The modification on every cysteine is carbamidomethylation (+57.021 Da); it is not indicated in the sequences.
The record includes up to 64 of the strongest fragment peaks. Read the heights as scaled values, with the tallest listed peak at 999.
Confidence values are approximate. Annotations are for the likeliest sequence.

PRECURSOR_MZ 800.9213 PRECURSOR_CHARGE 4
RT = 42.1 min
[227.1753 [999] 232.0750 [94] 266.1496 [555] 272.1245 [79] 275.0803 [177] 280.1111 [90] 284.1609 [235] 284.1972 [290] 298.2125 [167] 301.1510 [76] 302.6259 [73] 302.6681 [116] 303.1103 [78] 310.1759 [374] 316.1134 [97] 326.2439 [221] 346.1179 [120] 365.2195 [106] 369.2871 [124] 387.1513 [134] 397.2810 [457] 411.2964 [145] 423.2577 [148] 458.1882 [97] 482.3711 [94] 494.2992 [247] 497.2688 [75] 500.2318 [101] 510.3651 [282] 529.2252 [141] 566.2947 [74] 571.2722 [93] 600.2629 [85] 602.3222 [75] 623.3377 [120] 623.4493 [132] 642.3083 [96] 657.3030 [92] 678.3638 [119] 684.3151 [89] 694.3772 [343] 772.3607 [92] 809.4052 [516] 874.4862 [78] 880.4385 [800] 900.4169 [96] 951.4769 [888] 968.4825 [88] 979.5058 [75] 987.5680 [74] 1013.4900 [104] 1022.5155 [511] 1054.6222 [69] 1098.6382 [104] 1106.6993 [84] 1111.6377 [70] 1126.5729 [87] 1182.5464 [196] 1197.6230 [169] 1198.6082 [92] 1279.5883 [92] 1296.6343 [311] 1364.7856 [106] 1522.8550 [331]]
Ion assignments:
310.1759 → y(2)+ +YK
423.2577 → y(3)+ +L
494.2992 → y(4)+ +A
623.3377 → y(5)+ +E
694.3772 → y(6)+ +A
809.4052 → y(7)+ +D
880.4385 → y(8)+ +A
951.4769 → y(9)+ +A
1022.5155 → y(10)+ +A
1182.5464 → y(11)+ +C
227.1753 → b(2)+ +IL
326.2439 → b(3)+ +V
397.2810 → b(4)+ +A
510.3651 → b(5)+ +L
623.4493 → b(6)+ +L
1106.6993 → b(10)+
1364.7856 → b(12)+ +EE
1522.8550 → b(14)+ +GT
369.2871 → a(4)+
482.3711 → a(5)+
232.0750 → internal-CA
266.1496 → internal-PVS-H2O
272.1245 → internal-AEA
275.0803 → internal-NC
284.1609 → internal-PVS
284.1972 → internal-LVA
298.2125 → internal-ALL
301.1510 → internal-SVN
303.1103 → internal-CAA
316.1134 → internal-EEG
346.1179 → internal-NCA
387.1513 → internal-ADAE
497.2688 → internal-PVSVN
657.3030 → internal-PVSVNC
Plausible peptides: {"ILVALLQAQREEGTPVSVNCAAADAEALYK": "99%"}
Mods: only the fixed ones; Formula: C139H230N38O46S; Monoisotopic mass: 3199.6547 Da; Bonds covered: 18 of 29; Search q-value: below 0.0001

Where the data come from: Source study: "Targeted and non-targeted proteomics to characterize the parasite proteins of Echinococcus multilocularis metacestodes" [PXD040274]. Source species: Echinococcus multilocularis. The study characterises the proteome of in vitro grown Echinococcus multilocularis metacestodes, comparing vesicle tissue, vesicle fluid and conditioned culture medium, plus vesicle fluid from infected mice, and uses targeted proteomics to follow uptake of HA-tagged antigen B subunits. Sample details: material: metacestode vesicle tissue; method: nanoLC C18, Q Exactive, data-dependent label-free. Digestion: trypsin. The technique used to fragment the peptides was HCD.